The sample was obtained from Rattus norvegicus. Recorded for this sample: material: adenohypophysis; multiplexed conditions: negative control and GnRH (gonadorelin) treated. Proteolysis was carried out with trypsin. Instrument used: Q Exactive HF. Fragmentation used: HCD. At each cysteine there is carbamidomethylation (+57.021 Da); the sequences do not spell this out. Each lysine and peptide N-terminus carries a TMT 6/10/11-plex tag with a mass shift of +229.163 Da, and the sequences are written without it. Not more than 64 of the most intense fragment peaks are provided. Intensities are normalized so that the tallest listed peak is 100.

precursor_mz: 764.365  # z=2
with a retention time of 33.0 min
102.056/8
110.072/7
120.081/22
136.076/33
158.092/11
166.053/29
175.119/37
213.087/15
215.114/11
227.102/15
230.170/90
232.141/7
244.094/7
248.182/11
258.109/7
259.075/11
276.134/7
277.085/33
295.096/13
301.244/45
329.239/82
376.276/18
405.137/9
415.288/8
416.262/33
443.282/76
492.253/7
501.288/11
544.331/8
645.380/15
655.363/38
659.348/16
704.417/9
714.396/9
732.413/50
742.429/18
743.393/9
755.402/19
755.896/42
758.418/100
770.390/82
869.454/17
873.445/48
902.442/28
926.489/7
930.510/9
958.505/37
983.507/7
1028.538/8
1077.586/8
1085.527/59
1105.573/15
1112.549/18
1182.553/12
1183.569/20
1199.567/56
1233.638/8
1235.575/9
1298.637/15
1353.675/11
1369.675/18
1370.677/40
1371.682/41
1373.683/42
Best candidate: LSNTSPEFQEM[Oxidation] (near certain)
Molecular formula: C62[13C]4H103N14[15N]O24S
Calculated mass: 1526.7126 Da
Explained intensity: 22%
Species: Rattus norvegicus
Neutral mass: 1526.715 Da
Order not shown by the fragments: L1-N3, P6-E7
Fragment assignments:
mz,ion
166.053,y1
295.096,y2
544.331,b3
645.380,b4
732.413,b5
958.505,b7
1105.573,b8
1233.638,b9
277.085,y2-H2O
714.396,b5-H2O
704.417,a5
930.510,a7
1077.586,a8
102.056,imm(E)
120.081,imm(F)
230.170,cleaved tag